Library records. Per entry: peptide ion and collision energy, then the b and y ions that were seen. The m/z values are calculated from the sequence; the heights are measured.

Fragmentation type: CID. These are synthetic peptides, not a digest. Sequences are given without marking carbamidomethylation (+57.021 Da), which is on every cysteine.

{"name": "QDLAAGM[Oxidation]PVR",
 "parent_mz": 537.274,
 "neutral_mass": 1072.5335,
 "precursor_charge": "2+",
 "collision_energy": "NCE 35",
 "mz_values": [175.1190, 244.0928, 274.1874, 323.6707, 357.1768, 359.1892, 371.2401, 415.7313, 428.2140, 499.2511, 518.2755, 556.2725, 575.2970, 646.3341, 703.3079, 717.3712, 830.4553, 899.4291, 945.4822],
 "intensity_values": [0.070, 0.140, 0.010, 0.010, 0.260, 0.080, 0.640, 0.080, 0.210, 0.160, 0.100, 0.010, 1.000, 0.800, 0.110, 0.460, 0.210, 0.060, 0.020],
 "ann": ["y_1", "b_2", "y_2", "y_6++", "b_3", "y_7++", "y_3", "y_8++", "b_4", "b_5", "y_4", "b_6", "y_5", "y_6", "b_7", "y_7", "y_8", "b_9", "y_9"]}

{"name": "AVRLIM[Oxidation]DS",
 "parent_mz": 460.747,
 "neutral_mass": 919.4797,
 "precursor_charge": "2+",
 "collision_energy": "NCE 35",
 "mz_values": [171.1128, 221.0768, 327.2139, 350.7124, 368.1122, 408.2258, 425.2286, 440.2980, 481.1963, 553.3820, 594.2803, 700.4174, 750.3815, 815.4444],
 "intensity_values": [0.070, 0.380, 0.250, 0.210, 0.510, 1.000, 0.020, 0.140, 0.080, 0.780, 0.170, 0.840, 0.260, 0.110],
 "ann": ["b_2", "y_2", "b_3", "b_6++", "y_3", "b_7++", "y_7++", "b_4", "y_4", "b_5", "y_5", "b_6", "y_6", "b_7"]}

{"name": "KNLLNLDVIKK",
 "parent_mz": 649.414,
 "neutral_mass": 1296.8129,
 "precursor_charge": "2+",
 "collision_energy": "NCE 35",
 "mz_values": [275.2078, 388.2918, 469.3133, 487.3603, 576.3610, 585.3663, 602.3872, 696.4403, 715.4713, 811.4672, 829.5142, 910.5356, 942.5983, 1023.6197, 1055.6823, 1151.7147, 1169.7252],
 "intensity_values": [0.125, 0.062, 0.125, 0.375, 0.125, 1.000, 0.188, 0.062, 0.125, 0.438, 0.438, 0.312, 0.438, 0.750, 0.312, 0.438, 0.500],
 "ann": ["y_2", "y_3", "b_4", "y_4", "b_10++", "y_10++", "y_5", "b_6", "y_6", "b_7", "y_7", "b_8", "y_8", "b_9", "y_9", "b_10", "y_10"]}

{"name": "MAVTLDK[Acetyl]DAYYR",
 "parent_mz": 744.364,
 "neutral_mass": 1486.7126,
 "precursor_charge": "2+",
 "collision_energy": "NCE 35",
 "mz_values": [302.1533, 338.1823, 401.2124, 403.2010, 429.2112, 486.7247, 501.2456, 516.2850, 543.2667, 572.2827, 593.7906, 631.3120, 643.3248, 657.3077, 678.8433, 687.3097, 801.4175, 857.4152, 916.4445, 972.4421, 987.4816, 1085.5262, 1150.5449, 1186.5739, 1285.6423, 1313.6083, 1356.6794],
 "intensity_values": [0.180, 0.270, 0.040, 0.060, 0.010, 0.020, 0.430, 0.120, 0.050, 0.190, 0.170, 0.120, 0.390, 0.010, 0.050, 0.580, 0.430, 0.270, 0.130, 1.000, 0.200, 0.440, 0.200, 0.770, 0.090, 0.110, 0.020],
 "ann": ["b_3", "y_2", "b_7++", "b_4", "y_6++", "y_7++", "y_3", "b_5", "y_8++", "y_4", "y_9++", "b_6", "y_10++", "b_11++", "y_11++", "y_5", "b_7", "y_6", "b_8", "y_7", "b_9", "y_8", "b_10", "y_9", "y_10", "b_11", "y_11"]}

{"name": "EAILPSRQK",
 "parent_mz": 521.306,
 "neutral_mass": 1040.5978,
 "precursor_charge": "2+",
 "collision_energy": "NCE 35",
 "mz_values": [201.0870, 308.1823, 314.1711, 364.7243, 421.2664, 427.2551, 456.7849, 615.3573, 728.4413, 767.4410, 841.5254, 895.4996, 912.5625],
 "intensity_values": [0.140, 0.100, 0.270, 0.120, 0.110, 0.060, 0.100, 1.000, 0.220, 0.020, 0.030, 0.030, 0.010],
 "ann": ["b_2", "y_5++", "b_3", "y_6++", "y_7++", "b_4", "y_8++", "y_5", "y_6", "b_7", "y_7", "b_8", "y_8"]}

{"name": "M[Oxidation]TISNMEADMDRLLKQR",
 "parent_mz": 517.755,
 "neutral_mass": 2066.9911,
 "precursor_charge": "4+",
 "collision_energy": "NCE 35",
 "mz_values": [249.0903, 271.8521, 272.6819, 353.8746, 362.1744, 392.2169, 407.2745, 415.8959, 431.2725, 458.9101, 464.7880, 502.5903, 530.3082, 540.6046, 563.2494, 569.6153, 587.8217, 589.2809, 607.3099, 623.3403, 640.9925, 687.8616, 694.2899, 753.3818, 810.4033, 853.9193],
 "intensity_values": [0.050, 0.090, 0.010, 0.030, 0.020, 0.010, 0.020, 0.160, 0.020, 0.050, 0.040, 1.000, 0.070, 0.090, 0.040, 0.540, 0.210, 0.060, 0.530, 0.370, 0.090, 0.260, 0.040, 0.050, 0.010, 0.060],
 "ann": ["b_2", "y_6+++", "y_4++", "y_8+++", "b_3", "y_9+++", "y_6++", "y_10+++", "y_3", "y_11+++", "y_7++", "y_12+++", "y_8++", "y_13+++", "b_5", "y_14+++", "y_9++", "b_15+++", "y_15+++", "y_10++", "y_16+++", "y_11++", "b_6", "y_12++", "y_13++", "y_14++"]}